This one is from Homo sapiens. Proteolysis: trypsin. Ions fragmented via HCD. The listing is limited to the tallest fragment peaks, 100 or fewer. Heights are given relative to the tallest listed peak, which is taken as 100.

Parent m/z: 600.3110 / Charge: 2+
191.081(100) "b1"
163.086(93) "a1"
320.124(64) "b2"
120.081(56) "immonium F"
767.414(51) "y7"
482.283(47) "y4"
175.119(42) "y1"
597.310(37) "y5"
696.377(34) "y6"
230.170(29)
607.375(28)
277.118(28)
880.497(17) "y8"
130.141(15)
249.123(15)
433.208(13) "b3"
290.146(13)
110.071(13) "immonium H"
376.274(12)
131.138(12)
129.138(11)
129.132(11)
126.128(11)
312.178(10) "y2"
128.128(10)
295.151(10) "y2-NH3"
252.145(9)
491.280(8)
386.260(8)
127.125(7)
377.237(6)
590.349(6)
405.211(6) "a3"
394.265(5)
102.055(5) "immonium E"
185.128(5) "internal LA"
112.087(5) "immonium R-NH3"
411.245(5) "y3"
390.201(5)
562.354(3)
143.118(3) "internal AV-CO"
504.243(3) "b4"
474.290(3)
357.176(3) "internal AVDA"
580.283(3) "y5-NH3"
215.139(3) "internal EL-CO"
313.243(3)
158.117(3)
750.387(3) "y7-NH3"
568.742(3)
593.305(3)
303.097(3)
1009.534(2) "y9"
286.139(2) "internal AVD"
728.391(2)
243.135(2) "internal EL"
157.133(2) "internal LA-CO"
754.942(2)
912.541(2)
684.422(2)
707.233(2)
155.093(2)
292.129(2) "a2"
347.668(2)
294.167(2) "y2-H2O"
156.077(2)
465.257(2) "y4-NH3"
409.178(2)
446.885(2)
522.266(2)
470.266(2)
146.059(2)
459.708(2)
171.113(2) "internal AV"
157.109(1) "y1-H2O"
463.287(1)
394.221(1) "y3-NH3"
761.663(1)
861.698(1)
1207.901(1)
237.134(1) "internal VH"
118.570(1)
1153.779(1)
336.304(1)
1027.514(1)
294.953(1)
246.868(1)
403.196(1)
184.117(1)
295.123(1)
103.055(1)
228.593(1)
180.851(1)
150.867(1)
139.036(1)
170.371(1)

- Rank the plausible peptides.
  (carb)-FELAVDAVHR (confidence 0.99)

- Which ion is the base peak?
  m/z 191.081, ion b1, the first residue (F), charge 1+.

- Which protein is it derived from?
  Ataxin-2-like protein (ATXN2L, Q8WWM7), residues 156 to 165.

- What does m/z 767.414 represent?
  The signal at m/z 767.414 is annotated y7: the last 7 residues (AVDAVHR), charge 1+.

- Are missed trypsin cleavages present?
  No missed sites.